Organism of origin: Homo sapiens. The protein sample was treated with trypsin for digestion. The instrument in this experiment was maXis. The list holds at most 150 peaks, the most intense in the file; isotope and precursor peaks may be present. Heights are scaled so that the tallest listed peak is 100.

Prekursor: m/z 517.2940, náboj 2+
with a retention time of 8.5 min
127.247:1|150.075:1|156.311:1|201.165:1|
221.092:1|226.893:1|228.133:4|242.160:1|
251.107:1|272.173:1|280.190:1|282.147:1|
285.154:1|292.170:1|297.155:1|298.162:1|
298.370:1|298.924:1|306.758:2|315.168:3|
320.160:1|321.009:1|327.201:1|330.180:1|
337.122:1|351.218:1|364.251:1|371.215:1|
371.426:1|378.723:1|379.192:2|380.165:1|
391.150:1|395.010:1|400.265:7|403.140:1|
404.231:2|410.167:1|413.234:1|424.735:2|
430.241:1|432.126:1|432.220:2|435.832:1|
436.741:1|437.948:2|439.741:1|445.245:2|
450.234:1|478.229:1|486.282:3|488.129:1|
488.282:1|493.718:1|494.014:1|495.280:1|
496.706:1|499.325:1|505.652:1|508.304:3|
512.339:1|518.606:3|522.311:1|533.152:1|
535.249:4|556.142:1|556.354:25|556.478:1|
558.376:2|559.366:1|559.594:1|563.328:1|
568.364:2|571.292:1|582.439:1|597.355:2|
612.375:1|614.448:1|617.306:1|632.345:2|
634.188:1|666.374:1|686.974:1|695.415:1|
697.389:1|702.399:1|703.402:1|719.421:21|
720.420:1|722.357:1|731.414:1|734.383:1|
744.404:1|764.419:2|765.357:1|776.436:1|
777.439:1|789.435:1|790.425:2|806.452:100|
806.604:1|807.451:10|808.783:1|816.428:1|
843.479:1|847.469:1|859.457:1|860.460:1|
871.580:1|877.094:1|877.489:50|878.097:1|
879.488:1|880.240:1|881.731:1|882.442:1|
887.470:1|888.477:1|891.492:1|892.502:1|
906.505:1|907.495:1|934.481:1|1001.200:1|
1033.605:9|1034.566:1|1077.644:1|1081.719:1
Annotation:
| m/z | ion |
|---|---|
| 221.092 | internal YG |
| 228.133 | b2 |
| 272.173 | y2 |
| 297.155 | b3-H2O |
| 315.168 | b3 |
| 320.160 | internal YGV |
| 400.265 | y3 |
| 430.241 | b8²⁺ |
| 450.234 | a4 |
| 478.229 | b4 |
| 499.325 | y4 |
| 535.249 | b5 |
| 556.354 | y5 |
| 702.399 | y6-NH3 |
| 703.402 | y6-NH3 M+1 |
| 719.421 | y6 |
| 720.420 | y6 M+1 |
| 744.404 | b7-H2O |
| 789.435 | y7-NH3 |
| 806.452 | y7 |
| 807.451 | y7 M+1 |
| 859.457 | b8 |
| 860.460 | b8 M+1 |
| 877.489 | y8 |
Assignment: [+57.0215]-VASYGVKPR
ID confidence: moderate, 80%
Observed mass: 1032.573 Da